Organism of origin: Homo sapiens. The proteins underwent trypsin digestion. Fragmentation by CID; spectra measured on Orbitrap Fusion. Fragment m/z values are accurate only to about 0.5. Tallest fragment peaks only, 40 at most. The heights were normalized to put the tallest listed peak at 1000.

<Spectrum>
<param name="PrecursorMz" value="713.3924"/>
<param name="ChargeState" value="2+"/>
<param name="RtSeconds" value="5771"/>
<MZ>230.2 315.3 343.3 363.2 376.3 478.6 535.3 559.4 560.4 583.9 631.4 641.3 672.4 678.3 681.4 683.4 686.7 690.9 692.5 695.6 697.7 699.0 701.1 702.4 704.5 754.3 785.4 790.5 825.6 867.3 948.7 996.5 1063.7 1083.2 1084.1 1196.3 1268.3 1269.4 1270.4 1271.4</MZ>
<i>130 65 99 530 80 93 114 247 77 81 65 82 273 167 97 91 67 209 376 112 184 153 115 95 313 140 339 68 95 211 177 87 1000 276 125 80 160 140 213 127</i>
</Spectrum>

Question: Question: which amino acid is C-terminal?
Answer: R (arginine).

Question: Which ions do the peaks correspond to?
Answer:
  315.3 a1
  343.3 b1
  363.2 y3
  559.4 b3
  560.4 b3 M+1
  641.3 y5
  672.4 b4
  704.5 p-H2O(2+)
  754.3 y6
  785.4 b5
  867.3 y7
  948.7 b6
  996.5 y8
  1063.7 b7

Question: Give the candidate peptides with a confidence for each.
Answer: [+229.1629]-LSEILYDSTR (very strong)